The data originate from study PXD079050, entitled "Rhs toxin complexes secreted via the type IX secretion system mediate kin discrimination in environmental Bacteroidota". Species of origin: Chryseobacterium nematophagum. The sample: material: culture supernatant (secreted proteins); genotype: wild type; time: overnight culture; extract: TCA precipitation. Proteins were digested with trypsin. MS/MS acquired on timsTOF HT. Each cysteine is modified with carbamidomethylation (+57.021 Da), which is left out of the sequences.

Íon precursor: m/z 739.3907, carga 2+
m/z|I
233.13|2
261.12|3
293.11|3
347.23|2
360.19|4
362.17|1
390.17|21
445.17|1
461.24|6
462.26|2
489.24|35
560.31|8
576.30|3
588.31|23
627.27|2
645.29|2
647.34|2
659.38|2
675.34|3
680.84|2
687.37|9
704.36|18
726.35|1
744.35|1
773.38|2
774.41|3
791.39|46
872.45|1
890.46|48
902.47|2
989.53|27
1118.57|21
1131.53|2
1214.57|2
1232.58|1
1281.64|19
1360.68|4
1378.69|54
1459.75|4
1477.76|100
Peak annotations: 347.23 y3+; 462.26 y4+; 576.30 y5+; 647.34 y6+; 704.36 y7+; 791.39 y8+; 890.46 y9+; 989.53 y10+; 1118.57 y11+; 1281.64 y12+; 1378.69 y13+; 360.19 b3+; 489.24 b4+; 588.31 b5+; 687.37 b6+; 774.41 b7+; 902.47 b9+; 1131.53 b11+; 1232.58 b12+; 773.38 y8-H2O+; 872.45 y9-H2O+; 1360.68 y13-H2O+; 680.84 y13-H2O++; 1214.57 b12-H2O+; 461.24 a4+; 560.31 a5+; 659.38 a6+; 1477.76 prec+; 233.13 PY-CO internal; 261.12 PY internal; 293.11 YE internal; 390.17 PYE internal; 675.34 PYEVVS internal
Peptide matches:
* VPYEVVSGANDTVK - 90%
PTMs: none
Formula: C65H104N16O23
Calculated mass: 1476.7460 Da
Error: +14.1 ppm
Intensity explained: 98%
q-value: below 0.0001
Source protein: Chaperone protein DnaK (dnaK, A0A3M7LBM4)
Residues: 87-100
Organism: Chryseobacterium nematophagum
Neutral mass: 1476.767 Da